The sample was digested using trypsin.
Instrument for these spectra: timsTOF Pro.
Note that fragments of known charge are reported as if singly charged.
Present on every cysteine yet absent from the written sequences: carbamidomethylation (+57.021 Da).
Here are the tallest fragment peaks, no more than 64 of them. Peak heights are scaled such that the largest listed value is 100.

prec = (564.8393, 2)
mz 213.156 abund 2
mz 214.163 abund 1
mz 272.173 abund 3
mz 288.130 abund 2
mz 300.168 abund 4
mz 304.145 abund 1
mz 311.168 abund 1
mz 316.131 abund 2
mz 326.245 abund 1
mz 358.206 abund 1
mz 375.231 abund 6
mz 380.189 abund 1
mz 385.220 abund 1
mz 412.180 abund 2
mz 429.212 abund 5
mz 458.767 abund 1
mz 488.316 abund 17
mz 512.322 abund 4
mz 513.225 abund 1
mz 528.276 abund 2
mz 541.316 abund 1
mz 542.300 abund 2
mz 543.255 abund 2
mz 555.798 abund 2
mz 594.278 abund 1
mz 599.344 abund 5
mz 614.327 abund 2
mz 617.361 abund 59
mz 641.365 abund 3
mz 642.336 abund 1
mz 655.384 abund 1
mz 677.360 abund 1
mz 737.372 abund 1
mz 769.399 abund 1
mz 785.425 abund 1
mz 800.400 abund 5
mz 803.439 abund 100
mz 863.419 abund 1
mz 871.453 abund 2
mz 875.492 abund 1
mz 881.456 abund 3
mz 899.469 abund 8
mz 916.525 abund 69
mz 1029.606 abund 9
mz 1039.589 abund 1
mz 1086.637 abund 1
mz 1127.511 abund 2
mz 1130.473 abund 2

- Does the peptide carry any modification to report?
  Negative.

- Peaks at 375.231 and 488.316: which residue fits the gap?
  Observed 113.085, residue mass 113.084, matched to leucine or isoleucine (L/I).

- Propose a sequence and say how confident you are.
  VLLWELVTR [0.99]

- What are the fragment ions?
  - b2, 213.156
- int. LW-CO, 272.173
- int. LW, 300.168
- int. WE, 316.131
- b3, 326.245
- y3-NH3, 358.206
- y3, 375.231
- int. LWE, 429.212
- y7 2+, 458.767
- y4, 488.316
- b4, 512.322
- int. LLWE, 542.300
- y5-H2O, 599.344
- y5, 617.361
- b5, 641.365
- y6-H2O, 785.425
- y6, 803.439
- y7, 916.525
- y8, 1029.606

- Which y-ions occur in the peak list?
  y3, y4, y5, y6, y7 and y8.

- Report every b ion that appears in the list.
  b2, b3, b4 and b5.

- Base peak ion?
  The peak at m/z 803.439 is y6: the last 6 residues (WELVTR), charge 1+.

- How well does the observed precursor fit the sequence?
  Calculated m/z 564.8424 implies an error of -5.5 ppm.